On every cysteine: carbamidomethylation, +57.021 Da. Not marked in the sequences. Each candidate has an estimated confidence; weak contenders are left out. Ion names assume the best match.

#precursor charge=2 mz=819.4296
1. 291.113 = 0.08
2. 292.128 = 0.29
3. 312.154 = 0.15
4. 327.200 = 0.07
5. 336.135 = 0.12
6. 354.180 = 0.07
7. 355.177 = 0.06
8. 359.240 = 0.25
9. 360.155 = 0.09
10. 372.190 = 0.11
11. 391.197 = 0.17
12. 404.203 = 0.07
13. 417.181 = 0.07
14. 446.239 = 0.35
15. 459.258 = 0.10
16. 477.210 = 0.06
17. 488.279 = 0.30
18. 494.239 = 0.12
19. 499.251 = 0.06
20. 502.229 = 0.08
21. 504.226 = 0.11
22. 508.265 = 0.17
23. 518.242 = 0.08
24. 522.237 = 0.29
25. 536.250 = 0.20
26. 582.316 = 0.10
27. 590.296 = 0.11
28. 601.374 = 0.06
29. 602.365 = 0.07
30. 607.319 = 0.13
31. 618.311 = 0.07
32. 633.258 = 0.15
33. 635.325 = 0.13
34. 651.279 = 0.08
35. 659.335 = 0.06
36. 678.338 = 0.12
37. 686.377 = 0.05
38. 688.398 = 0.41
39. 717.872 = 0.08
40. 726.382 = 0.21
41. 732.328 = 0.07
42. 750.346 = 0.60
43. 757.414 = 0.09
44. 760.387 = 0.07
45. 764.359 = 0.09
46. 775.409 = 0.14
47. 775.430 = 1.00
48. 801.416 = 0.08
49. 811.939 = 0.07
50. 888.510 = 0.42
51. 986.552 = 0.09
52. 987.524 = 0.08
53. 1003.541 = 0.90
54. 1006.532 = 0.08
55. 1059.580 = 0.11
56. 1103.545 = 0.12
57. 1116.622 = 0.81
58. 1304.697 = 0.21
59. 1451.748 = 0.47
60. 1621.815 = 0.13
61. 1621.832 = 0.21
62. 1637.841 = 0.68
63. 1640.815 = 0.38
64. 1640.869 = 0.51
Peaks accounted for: y3 at 359.240; y4 at 488.279; y5 at 601.374; y6 at 688.398; y7 at 775.430; y8 at 888.510; y9 at 1003.541; y10 at 1116.622; y12 at 1304.697; y13 at 1451.748; y13^2 at 726.382; b4 at 391.197; b5 at 522.237; b6 at 635.325; b7 at 750.346; y7-18 at 757.414; y13-17^2 at 717.872; b5-18 at 504.226; b7-18 at 732.328; a5 at 494.239; internal-SFG at 292.128; internal-FGM at 336.135; internal-GMLD at 417.181
ID: VSFGMLDLSSLEAIR
Posterior probability: 0.99
Other possibilities: none close
Calculated mass: 1636.8494 Da; Mass error: -2.9 ppm; Backbone bonds with an ion: 11 of 14; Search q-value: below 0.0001

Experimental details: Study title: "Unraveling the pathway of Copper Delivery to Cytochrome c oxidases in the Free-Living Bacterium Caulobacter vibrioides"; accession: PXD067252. The biological material was derived from Caulobacter vibrioides NA1000. Conditions of this sample: strain: NA1000; material: whole cells. Digestion of the proteins employed trypsin. Note that the instrument was timsTOF Pro.